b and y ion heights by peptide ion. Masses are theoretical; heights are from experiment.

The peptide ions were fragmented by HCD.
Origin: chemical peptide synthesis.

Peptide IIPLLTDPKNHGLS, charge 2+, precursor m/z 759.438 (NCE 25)
mass=227.175, height=4 (b2)
mass=276.155, height=1 (y3)
mass=324.228, height=3 (b3)
mass=413.214, height=1 (y4)
mass=437.312, height=2 (b4)
mass=484.743, height=1 (y9 2+)
mass=527.257, height=1 (y5)
mass=541.285, height=3 (y10 2+)
mass=550.396, height=2 (b5)
mass=597.828, height=1 (y11 2+)
mass=621.864, height=1 (b11 2+)
mass=646.354, height=100 (y12 2+)
mass=650.375, height=2 (b12 2+)
mass=651.444, height=1 (b6)
mass=702.896, height=2 (y13 2+)
mass=706.917, height=3 (b13 2+)
mass=752.405, height=8 (y7)
mass=766.471, height=1 (b7)
mass=867.432, height=2 (y8)
mass=968.480, height=6 (y9)
mass=1081.564, height=3 (y10)
mass=1105.662, height=1 (b10)
mass=1194.648, height=1 (y11)
mass=1242.720, height=1 (b11)
mass=1291.700, height=7 (y12)

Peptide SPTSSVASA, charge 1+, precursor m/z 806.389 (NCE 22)
mass=185.092, height=2 (b2)
mass=248.124, height=1 (y3)
mass=286.140, height=6 (b3)
mass=347.193, height=2 (y4)
mass=373.172, height=10 (b4)
mass=434.225, height=2 (y5)
mass=460.204, height=20 (b5)
mass=521.257, height=5 (y6)
mass=559.272, height=66 (b6)
mass=622.304, height=5 (y7)
mass=630.309, height=100 (b7)
mass=717.341, height=51 (b8)
mass=719.357, height=3 (y8)

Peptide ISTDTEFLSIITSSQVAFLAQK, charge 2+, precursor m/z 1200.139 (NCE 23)
mass=275.171, height=9 (y2)
mass=346.208, height=23 (y3)
mass=459.293, height=20 (y4)
mass=606.361, height=17 (y5)
mass=647.288, height=12 (b6)
mass=677.398, height=18 (y6)
mass=776.466, height=5 (y7)
mass=794.357, height=23 (b7)
mass=907.441, height=30 (b8)
mass=991.557, height=15 (y9)
mass=994.473, height=22 (b9)
mass=1078.589, height=27 (y10)
mass=1107.557, height=29 (b10)
mass=1179.637, height=66 (y11)
mass=1220.641, height=24 (b11)
mass=1292.721, height=100 (y12)
mass=1405.805, height=30 (y13)
mass=1492.837, height=59 (y14)
mass=1605.921, height=20 (y15)
mass=1752.990, height=10 (y16)

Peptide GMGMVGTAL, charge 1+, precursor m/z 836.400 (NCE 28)
mass=189.069, height=13 (b2)
mass=203.139, height=20 (y2)
mass=246.091, height=50 (b3)
mass=304.187, height=11 (y3)
mass=361.208, height=19 (y4)
mass=377.131, height=100 (b4)
mass=460.277, height=71 (y5)
mass=476.200, height=86 (b5)
mass=533.221, height=20 (b6)
mass=591.317, height=8 (y6)
mass=634.269, height=32 (b7)
mass=648.339, height=10 (y7)
mass=705.306, height=45 (b8)

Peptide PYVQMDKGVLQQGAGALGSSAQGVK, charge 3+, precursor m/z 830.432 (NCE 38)
mass=147.113, height=13 (y1)
mass=216.134, height=1 (y4 2+)
mass=246.181, height=6 (y2)
mass=261.123, height=100 (b2)
mass=303.203, height=24 (y3)
mass=360.192, height=29 (b3)
mass=431.261, height=18 (y4)
mass=488.250, height=23 (b4)
mass=502.298, height=15 (y5)
mass=589.330, height=15 (y6)
mass=619.291, height=9 (b5)
mass=630.326, height=2 (b11 2+)
mass=676.362, height=13 (y7)
mass=694.356, height=2 (b12 2+)
mass=733.384, height=56 (y8)
mass=758.385, height=4 (b14 2+)
mass=846.468, height=26 (y9)
mass=862.413, height=4 (b7)
mass=917.505, height=10 (y10)
mass=919.434, height=11 (b8)
mass=974.527, height=27 (y11)
mass=1018.503, height=8 (b9)
mass=1045.564, height=10 (y12)
mass=1102.585, height=21 (y13)
mass=1131.587, height=4 (b10)
mass=1230.644, height=4 (y14)
mass=1259.645, height=2 (b11)
mass=1358.702, height=3 (y15)
mass=1387.704, height=2 (b12)
mass=1471.786, height=3 (y16)

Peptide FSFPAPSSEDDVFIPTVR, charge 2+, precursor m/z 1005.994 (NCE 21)
mass=175.119, height=3 (y1)
mass=235.108, height=1 (b2)
mass=274.187, height=1 (y2)
mass=375.235, height=1 (y3)
mass=382.176, height=3 (b3)
mass=472.288, height=63 (y4)
mass=479.229, height=3 (b4)
mass=550.266, height=15 (b5)
mass=585.372, height=7 (y5)
mass=647.319, height=1 (b6)
mass=731.365, height=16 (y13 2+)
mass=734.351, height=2 (b7)
mass=766.883, height=1 (y14 2+)
mass=815.410, height=100 (y15 2+)
mass=821.383, height=1 (b8)
mass=831.509, height=2 (y7)
mass=888.944, height=31 (y16 2+)
mass=932.460, height=2 (y17 2+)
mass=946.536, height=2 (y8)
mass=950.425, height=1 (b9)
mass=1061.563, height=2 (y9)
mass=1065.452, height=1 (b10)
mass=1180.479, height=1 (b11)
mass=1190.605, height=2 (y10)
mass=1277.637, height=2 (y11)
mass=1279.548, height=3 (b12)
mass=1364.669, height=1 (y12)
mass=1426.616, height=2 (b13)
mass=1461.722, height=25 (y13)
mass=1532.759, height=2 (y14)
mass=1539.700, height=13 (b14)
mass=1629.812, height=6 (y15)
mass=1836.869, height=1 (b17)

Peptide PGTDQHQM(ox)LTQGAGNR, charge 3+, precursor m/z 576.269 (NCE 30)
mass=155.081, height=30 (b2)
mass=175.119, height=24 (y1)
mass=289.162, height=12 (y2)
mass=371.156, height=32 (b4)
mass=382.670, height=34 (b7 2+)
mass=456.187, height=56 (b8 2+)
mass=474.242, height=100 (y5)
mass=512.729, height=37 (b9 2+)
mass=563.253, height=32 (b10 2+)
mass=602.300, height=64 (y6)
mass=636.274, height=24 (b6)
mass=678.826, height=26 (y12 2+)
mass=703.348, height=72 (y7)
mass=786.863, height=23 (y14 2+)
mass=815.374, height=70 (y15 2+)

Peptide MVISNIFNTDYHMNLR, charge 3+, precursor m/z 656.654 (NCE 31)
mass=175.119, height=16 (y1)
mass=231.116, height=100 (b2)
mass=288.203, height=6 (y2)
mass=335.676, height=7 (y5 2+)
mass=344.200, height=11 (b3)
mass=402.246, height=20 (y3)
mass=417.208, height=8 (y6 2+)
mass=431.232, height=2 (b4)
mass=525.245, height=9 (y8 2+)
mass=533.286, height=32 (y4)
mass=545.275, height=5 (b5)
mass=582.267, height=22 (y9 2+)
mass=655.801, height=62 (y10 2+)
mass=658.359, height=2 (b6)
mass=670.345, height=34 (y5)
mass=712.343, height=21 (y11 2+)
mass=769.364, height=20 (y12 2+)
mass=812.880, height=49 (y13 2+)
mass=833.409, height=40 (y6)
mass=869.422, height=37 (y14 2+)
mass=918.957, height=2 (y15 2+)
mass=948.436, height=29 (y7)
mass=1049.483, height=35 (y8)
mass=1163.526, height=55 (y9)
mass=1310.595, height=57 (y10)
mass=1423.679, height=2 (y11)

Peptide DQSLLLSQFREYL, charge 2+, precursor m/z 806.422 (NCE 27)
mass=132.102, height=4 (y1)
mass=244.093, height=48 (b2)
mass=295.165, height=12 (y2)
mass=331.125, height=33 (b3)
mass=424.208, height=2 (y3)
mass=444.209, height=31 (b4)
mass=528.280, height=1 (y8 2+)
mass=557.293, height=40 (b5)
mass=580.309, height=20 (y4)
mass=584.822, height=1 (y9 2+)
mass=594.822, height=3 (b10 2+)
mass=659.344, height=10 (b11 2+)
mass=670.377, height=19 (b6)
mass=727.377, height=35 (y5)
mass=740.875, height=5 (b12 2+)
mass=757.409, height=5 (b7)
mass=855.436, height=24 (y6)
mass=885.468, height=2 (b8)
mass=942.468, height=100 (y7)
mass=1032.536, height=3 (b9)
mass=1055.552, height=77 (y8)
mass=1168.636, height=50 (y9)
mass=1188.637, height=6 (b10)
mass=1281.720, height=9 (y10)
mass=1317.680, height=9 (b11)
mass=1368.752, height=11 (y11)

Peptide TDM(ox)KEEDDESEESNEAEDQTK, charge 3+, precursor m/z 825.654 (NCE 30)
mass=147.113, height=9 (y1)
mass=217.082, height=48 (b2)
mass=248.160, height=26 (y2)
mass=364.117, height=11 (b3)
mass=376.219, height=15 (y3)
mass=490.679, height=14 (b8 2+)
mass=491.246, height=50 (y4)
mass=555.201, height=19 (b9 2+)
mass=598.717, height=15 (b10 2+)
mass=620.289, height=48 (y5)
mass=663.238, height=8 (b11 2+)
mass=691.326, height=100 (y6)
mass=727.759, height=6 (b12 2+)
mass=750.297, height=14 (b6)
mass=771.275, height=7 (b13 2+)
mass=820.368, height=40 (y7)
mass=865.324, height=17 (b7)
mass=892.818, height=7 (b15 2+)
mass=934.411, height=51 (y8)
mass=980.351, height=19 (b8)
mass=1021.443, height=79 (y9)
mass=1109.394, height=27 (b9)
mass=1150.486, height=36 (y10)
mass=1196.426, height=11 (b10)
mass=1279.528, height=11 (y11)
mass=1325.469, height=11 (b11)